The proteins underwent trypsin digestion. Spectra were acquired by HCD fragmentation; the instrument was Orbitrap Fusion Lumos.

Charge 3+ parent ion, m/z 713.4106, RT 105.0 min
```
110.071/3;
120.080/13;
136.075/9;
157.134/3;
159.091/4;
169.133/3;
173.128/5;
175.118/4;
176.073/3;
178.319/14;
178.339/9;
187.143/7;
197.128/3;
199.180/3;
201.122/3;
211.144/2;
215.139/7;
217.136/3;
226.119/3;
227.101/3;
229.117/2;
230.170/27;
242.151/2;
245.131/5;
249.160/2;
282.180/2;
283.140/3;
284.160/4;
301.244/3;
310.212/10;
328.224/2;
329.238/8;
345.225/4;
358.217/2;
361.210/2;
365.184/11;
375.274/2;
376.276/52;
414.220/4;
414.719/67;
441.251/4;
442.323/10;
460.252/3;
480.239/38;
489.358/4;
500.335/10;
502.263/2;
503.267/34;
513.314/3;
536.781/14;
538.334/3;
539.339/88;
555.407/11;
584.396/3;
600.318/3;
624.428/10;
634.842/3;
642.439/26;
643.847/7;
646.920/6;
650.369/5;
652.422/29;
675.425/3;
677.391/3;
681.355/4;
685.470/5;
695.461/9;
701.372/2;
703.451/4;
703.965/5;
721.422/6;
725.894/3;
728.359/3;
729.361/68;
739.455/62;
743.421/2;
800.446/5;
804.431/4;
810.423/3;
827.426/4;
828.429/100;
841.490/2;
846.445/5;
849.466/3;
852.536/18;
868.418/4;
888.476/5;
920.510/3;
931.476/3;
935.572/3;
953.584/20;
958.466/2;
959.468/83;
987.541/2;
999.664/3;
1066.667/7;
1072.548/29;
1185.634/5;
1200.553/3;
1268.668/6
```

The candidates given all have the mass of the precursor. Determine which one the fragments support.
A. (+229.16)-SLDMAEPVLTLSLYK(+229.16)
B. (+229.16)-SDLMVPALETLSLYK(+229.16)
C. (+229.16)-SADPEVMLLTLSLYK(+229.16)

C, namely (+229.16)-SADPEVMLLTLSLYK(+229.16).

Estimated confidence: 99%
Annotated peaks:
| m/z | ion |
|---|---|
| 136.075 | Imm-Y |
| 173.128 | int LS-CO |
| 187.143 | int LT-CO |
| 197.128 | int LT-H2O |
| 201.122 | int LS |
| 215.139 | int LT |
| 217.136 | int ML-CO |
| 227.101 | int PE |
| 229.117 | int EV |
| 230.170 | whole tag |
| 245.131 | int ML |
| 310.212 | int LLT-H2O |
| 328.224 | int LLT |
| 358.217 | int MLL |
| 376.276 | y1 |
| 503.267 | b3 |
| 539.339 | y2 |
| 600.318 | b4 |
| 652.422 | y3 |
| 729.361 | b5 |
| 739.455 | y4 |
| 810.423 | b6-H2O |
| 828.429 | b6 |
| 852.536 | y5 |
| 931.476 | a7 |
| 935.572 | y6-H2O |
| 953.584 | y6 |
| 959.468 | b7 |
| 1066.667 | y7 |
| 1072.548 | b8 |
| 1185.634 | b9 |
| 1268.668 | b10-H2O |